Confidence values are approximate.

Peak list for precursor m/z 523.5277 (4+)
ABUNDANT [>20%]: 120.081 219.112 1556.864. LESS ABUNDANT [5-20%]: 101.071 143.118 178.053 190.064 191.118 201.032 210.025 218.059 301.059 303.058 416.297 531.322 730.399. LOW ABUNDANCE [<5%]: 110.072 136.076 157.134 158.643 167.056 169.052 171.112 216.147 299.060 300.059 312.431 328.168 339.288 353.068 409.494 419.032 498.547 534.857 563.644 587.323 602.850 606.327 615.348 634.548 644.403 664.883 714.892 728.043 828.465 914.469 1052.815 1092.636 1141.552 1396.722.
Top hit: GC(cam)FAVPMVHSTFLIDLRK, 0.99
Modifications: carbamidomethylation on C2 | Elemental formula: C95H151N25O24S2 | Theoretical neutral mass: 2090.0805 Da | Intensity explained: 67% | Bond coverage: 10 of 17 | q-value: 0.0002 | From protein: Procollagen galactosyltransferase 1 (COLGALT1, Q8NBJ5) | Position in protein: 227-244 | Organism: Homo sapiens | Residues the ladder does not order: G1-C2, F3-A4, S10-L13, L16-K18
Assigned peaks: 416.297 is y3; 531.322 is y4; 644.403 is y5; 1092.636 is y9; 615.348 is y10++; 664.883 is y11++; 730.399 is y12++; 1556.864 is y13; 828.465 is y14++; 218.059 is b2; 190.064 is a2; 143.118 is internal-AV-CO; 171.112 is internal-AV; 191.118 is internal-FA-CO; 219.112 is internal-FA; 328.168 is internal-VPM; 110.072 is immonium H; 120.081 is immonium F

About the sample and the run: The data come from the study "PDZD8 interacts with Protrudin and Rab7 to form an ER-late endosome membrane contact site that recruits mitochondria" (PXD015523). The sample comes from Homo sapiens. The sample: strain: HCT116; material: cells; treatment: DSP crosslinking; extract: immunoprecipitation, on-bead tryptic digest. Enzyme: trypsin. Instrument of acquisition: Q Exactive Plus. Fragment peaks have been charge-reduced to 1+ wherever their charge could be determined.